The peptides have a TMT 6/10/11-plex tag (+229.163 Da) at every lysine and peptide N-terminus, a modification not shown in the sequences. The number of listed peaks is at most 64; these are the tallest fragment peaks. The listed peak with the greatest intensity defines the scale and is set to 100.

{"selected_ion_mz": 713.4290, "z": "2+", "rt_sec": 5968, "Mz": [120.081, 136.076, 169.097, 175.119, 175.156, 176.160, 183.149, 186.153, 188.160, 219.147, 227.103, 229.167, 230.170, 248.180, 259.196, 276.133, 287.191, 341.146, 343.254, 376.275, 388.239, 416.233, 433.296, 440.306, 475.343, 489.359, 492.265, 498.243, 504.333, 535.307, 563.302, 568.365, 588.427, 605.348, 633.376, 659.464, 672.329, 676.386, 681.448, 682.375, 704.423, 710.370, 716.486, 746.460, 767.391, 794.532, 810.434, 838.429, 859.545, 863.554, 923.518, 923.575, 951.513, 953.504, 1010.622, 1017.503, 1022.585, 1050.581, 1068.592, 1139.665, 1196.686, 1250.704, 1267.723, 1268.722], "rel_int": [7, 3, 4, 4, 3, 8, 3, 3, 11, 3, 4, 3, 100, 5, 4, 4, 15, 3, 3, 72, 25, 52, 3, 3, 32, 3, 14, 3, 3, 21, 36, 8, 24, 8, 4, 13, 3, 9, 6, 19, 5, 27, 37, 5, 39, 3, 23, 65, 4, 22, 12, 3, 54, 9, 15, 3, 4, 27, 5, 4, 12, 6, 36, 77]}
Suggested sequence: GEFFGALVK (99%)
PTMs: only the fixed ones
Molecular formula: C63[13C]8H110N12[15N]2O16
Calculated mass: 1424.8433 Da
Error: +0.1 ppm
Share of listed intensity explained: 72%
Bonds covered: 8 of 8
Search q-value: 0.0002
Measured neutral mass: 1424.843 Da
Fragment ions:
- 230.17: intact tag
- 376.28: y1+
- 838.43: b6+
- 951.51: b7+
- 416.23: b2+
- 767.39: b5+
- 716.49: y5+
- 563.30: b3+
- 475.34: y2+
- 1050.58: b8+
- 710.37: b4+
- 388.24: a2+
- 588.43: y3+
- 810.43: a6+
- 863.55: y6+
- 535.31: a3+
- 682.38: a4+
- 287.19: b1+
- 1010.62: y7+
- 659.46: y4+
- 923.52: a7+
- 120.08: imm F
- 704.42: p-H2O++
- 259.20: a1+
- 1022.59: a8+
- 276.13: internal-FGA
- 1139.67: y8+

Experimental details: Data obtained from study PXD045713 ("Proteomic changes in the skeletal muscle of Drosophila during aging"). The sample under study is from Drosophila melanogaster. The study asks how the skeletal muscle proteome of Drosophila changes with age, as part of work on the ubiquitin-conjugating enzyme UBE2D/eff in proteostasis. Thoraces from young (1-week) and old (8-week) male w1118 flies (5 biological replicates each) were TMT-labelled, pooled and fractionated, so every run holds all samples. Digestion: trypsin. MS2 spectra: HCD, acquired on Orbitrap Fusion.